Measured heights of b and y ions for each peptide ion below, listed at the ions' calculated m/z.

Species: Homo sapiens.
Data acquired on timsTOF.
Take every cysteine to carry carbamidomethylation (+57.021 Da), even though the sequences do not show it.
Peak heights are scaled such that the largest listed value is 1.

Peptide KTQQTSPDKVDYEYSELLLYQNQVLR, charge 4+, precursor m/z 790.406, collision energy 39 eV
  288.203 [0.75] (y2)
  460.751 [0.60] (y7++)
  507.764 [0.69] (b9++)
  515.330 [0.25] (y4)
  573.835 [0.46] (y9++)
  587.315 [0.22] (b5)
  614.812 [0.92] (b11++)
  629.373 [1.00] (y5)
  630.377 [0.34] (y10++)
  674.347 [0.30] (b6)
  696.344 [0.45] (b12++)
  757.432 [0.58] (y6)
  760.865 [0.56] (b13++)
  842.397 [0.50] (b14++)
  885.913 [0.63] (b15++)
  886.427 [0.67] (b8)
  920.495 [0.78] (y7)
  950.434 [0.39] (b16++)
  1006.976 [0.53] (b17++)
  1014.521 [0.70] (b9)
  1033.579 [0.22] (y8)
  1063.518 [0.67] (b18++)
  1113.590 [0.13] (b10)
  1120.060 [0.33] (b19++)
  1146.663 [0.28] (y9)
  1228.617 [0.34] (b11)

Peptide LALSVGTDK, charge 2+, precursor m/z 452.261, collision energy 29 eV
  363.187 [0.73] (y3)
  420.209 [0.70] (y4)
  519.277 [0.18] (y5)
  606.309 [1.00] (y6)
  642.382 [0.73] (b7)
  719.393 [0.50] (y7)
  790.430 [0.63] (y8)

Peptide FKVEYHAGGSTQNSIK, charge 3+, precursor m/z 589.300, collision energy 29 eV
  276.171 [0.24] (b2)
  347.229 [0.32] (y3)
  375.239 [0.34] (b3)
  402.706 [0.76] (b6++)
  495.246 [0.26] (b9++)
  504.282 [0.24] (b4)
  550.278 [0.33] (y11++)
  589.285 [0.40] (b11++)
  589.330 [0.18] (y5)
  631.810 [0.27] (y12++)
  690.378 [0.22] (y6)
  696.331 [0.50] (y13++)
  710.336 [0.52] (b13++)
  745.865 [1.00] (y14++)
  777.410 [0.04] (y7)
  804.404 [0.38] (b6)
  809.913 [0.40] (y15++)
  810.394 [0.57] (b15++)
  834.432 [0.30] (y8)
  891.453 [0.47] (y9)
  962.490 [0.25] (y10)
  1262.612 [0.32] (y12)

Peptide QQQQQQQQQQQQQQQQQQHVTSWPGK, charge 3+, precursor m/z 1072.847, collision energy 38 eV
  301.187 [1.00] (y3)
  513.242 [0.59] (b4)
  574.298 [0.41] (y5)
  675.346 [0.53] (y6)
  904.445 [0.55] (y15++)
  968.475 [0.56] (y16++)
  1153.534 [0.21] (b9)
  1352.650 [0.09] (y22++)
  1458.678 [0.72] (b23++)

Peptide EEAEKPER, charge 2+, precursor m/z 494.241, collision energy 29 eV
  330.130 [0.54] (b3)
  401.214 [0.43] (y3)
  459.172 [0.52] (b4)
  529.309 [1.00] (y4)
  587.267 [0.54] (b5)
  658.352 [0.25] (y5)
  729.389 [0.82] (y6)
  858.432 [0.20] (y7)

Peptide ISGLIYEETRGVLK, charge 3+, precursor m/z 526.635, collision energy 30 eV
  258.145 [0.47] (b3)
  371.229 [0.45] (b4)
  416.287 [0.47] (y4)
  572.388 [0.21] (y5)
  604.338 [0.50] (y10++)
  673.436 [1.00] (y6)
  689.390 [0.43] (y12++)
  732.906 [0.38] (y13++)
  802.478 [0.43] (y7)
  931.521 [0.31] (y8)
  1094.584 [0.49] (y9)
  1207.668 [0.34] (y10)

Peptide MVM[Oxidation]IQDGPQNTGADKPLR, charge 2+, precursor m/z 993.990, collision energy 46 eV
  231.116 [0.76] (b2)
  378.152 [0.75] (b3)
  385.256 [1.00] (y3)
  491.236 [0.52] (b4)
  513.351 [0.79] (y4)
  619.294 [0.46] (b5)
  628.378 [0.39] (y5)
  699.415 [0.49] (y6)
  734.321 [0.41] (b6)
  756.436 [0.69] (y7)
  791.343 [0.44] (b7)
  857.484 [0.49] (y8)
  1016.454 [0.58] (b9)
  1196.638 [0.45] (y11)
  1253.660 [0.62] (y12)
  1368.687 [0.54] (y13)
  1496.745 [0.66] (y14)

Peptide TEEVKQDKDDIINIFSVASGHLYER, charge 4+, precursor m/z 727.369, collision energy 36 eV
  231.098 [0.34] (b2)
  359.188 [0.34] (y5++)
  360.140 [0.38] (b3)
  387.698 [0.55] (y6++)
  431.214 [0.36] (y7++)
  459.209 [0.30] (b4)
  466.733 [0.36] (y8++)
  467.225 [0.34] (y3)
  516.267 [0.62] (y9++)
  537.259 [0.35] (b9++)
  559.783 [0.46] (y10++)
  580.309 [0.05] (y4)
  587.304 [0.40] (b5)
  594.773 [0.52] (b10++)
  633.317 [0.80] (y11++)
  651.315 [0.33] (b11++)
  689.859 [1.00] (y12++)
  707.857 [0.61] (b12++)
  715.362 [0.37] (b6)
  717.368 [0.14] (y5)
  746.881 [0.45] (y13++)
  764.878 [0.76] (b13++)
  774.389 [0.43] (y6)
  803.423 [0.45] (y14++)
  821.420 [0.58] (b14++)
  830.389 [0.42] (b7)
  859.965 [0.21] (y15++)
  861.421 [0.80] (y7)
  894.954 [0.42] (b15++)
  932.458 [0.40] (y8)
  958.484 [0.70] (b8)
  1031.527 [0.21] (y9)
  1073.511 [0.11] (b9)
  1118.559 [0.58] (y10)
  1160.582 [0.30] (y20++)
  1188.538 [0.49] (b10)
  1265.627 [0.69] (y11)
  1301.622 [0.18] (b11)